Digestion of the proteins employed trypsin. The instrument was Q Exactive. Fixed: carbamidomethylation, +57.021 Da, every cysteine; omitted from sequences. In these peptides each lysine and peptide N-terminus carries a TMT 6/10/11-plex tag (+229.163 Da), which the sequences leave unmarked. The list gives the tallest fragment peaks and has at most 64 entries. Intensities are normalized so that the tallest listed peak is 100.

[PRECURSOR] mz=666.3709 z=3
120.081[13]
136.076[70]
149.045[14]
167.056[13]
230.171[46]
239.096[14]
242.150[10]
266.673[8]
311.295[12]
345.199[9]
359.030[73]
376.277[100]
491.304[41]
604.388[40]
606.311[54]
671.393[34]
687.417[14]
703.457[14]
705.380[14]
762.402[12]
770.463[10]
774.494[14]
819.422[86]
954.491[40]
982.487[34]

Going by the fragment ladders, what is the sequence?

A neutral mass of 1996.091 Da follows from the precursor at m/z 666.3709 with charge 3+.

y ladder, starting at 19.018 for water plus a proton, read from the C-terminus:
y1 376.277: +357.259 = K(+229.16)
y2 491.304: +115.027 = D
y3 604.388: +113.084 = L/I
y4 703.457: +99.069 = V
y5 774.494: +71.037 = A
Whole peptide (MH+) minus the last y ion: 1222.60 = an unresolved gap

We read the b series from the N-terminus, starting from a proton (1.007):
b1 345.199: +344.192 = D with the terminal +229.16
b3 606.311: +261.112 = possibly F + N
b4 705.380: +99.069 = V
b5 762.402: +57.022 = G
b6 819.422: +57.020 = G
b7 982.487: +163.065 = Y

Given the precursor mass, the b ion at 982.487 and the y ion at 774.494 break bonds that are 241.12 apart: possibly L/I + Q

From these steps alone: D[261.112 Da]VGGY[241.12 Da]AVLDK. I and L are not distinguished.

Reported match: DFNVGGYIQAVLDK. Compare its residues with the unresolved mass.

Gap 261.112 -> FN (261.111)
Gap 241.12 -> IQ (241.143)
Calculated mass 1996.104 Da; observed 1996.091 Da.

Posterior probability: 99%
Ions assigned: 120.081: F immonium | 136.076: Y immonium | 230.171: whole tag | 242.150: int(IQ) | 345.199: b1 | 376.277: y1 | 491.304: y2 | 604.388: y3 | 606.311: b3 | 703.457: y4 | 705.380: b4 | 762.402: b5 | 774.494: y5 | 819.422: b6 | 954.491: a7 | 982.487: b7